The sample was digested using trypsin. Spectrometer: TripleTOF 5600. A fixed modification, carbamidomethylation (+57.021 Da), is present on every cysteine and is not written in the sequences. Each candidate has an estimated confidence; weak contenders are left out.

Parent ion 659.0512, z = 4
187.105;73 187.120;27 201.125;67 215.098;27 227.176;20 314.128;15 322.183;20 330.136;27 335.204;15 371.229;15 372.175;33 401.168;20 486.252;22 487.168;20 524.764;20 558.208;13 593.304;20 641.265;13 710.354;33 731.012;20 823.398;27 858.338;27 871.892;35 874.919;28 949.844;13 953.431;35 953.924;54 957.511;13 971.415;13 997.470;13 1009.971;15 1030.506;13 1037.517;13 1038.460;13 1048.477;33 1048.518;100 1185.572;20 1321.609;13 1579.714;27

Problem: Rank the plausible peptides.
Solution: DVDLDGIYYCPHHPQGSVEEFR, near certain, 99%

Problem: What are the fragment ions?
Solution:
m/z 187.105: a2
m/z 322.183: y2
m/z 330.136: b3
m/z 401.168: int(DLDG)
m/z 487.168: int(YYC)
m/z 524.764: y9++
m/z 710.354: y12++
m/z 731.012: y18+++
m/z 823.398: y7
m/z 871.892: y14++
m/z 953.431: y15++
m/z 953.924: y15++ 13C
m/z 1009.971: y16++
m/z 1030.506: y9-H2O
m/z 1038.460: y17++
m/z 1048.518: y9
m/z 1185.572: y10
m/z 1579.714: y13

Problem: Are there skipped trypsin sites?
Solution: No missed sites.

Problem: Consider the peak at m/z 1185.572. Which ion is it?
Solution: Peak at m/z 1185.572, assigned y10: the last 10 residues (HPQGSVEEFR), charge 1+.

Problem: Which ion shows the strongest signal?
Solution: The ion y9 accounts for m/z 1048.518: the last 9 residues (PQGSVEEFR), charge 1+.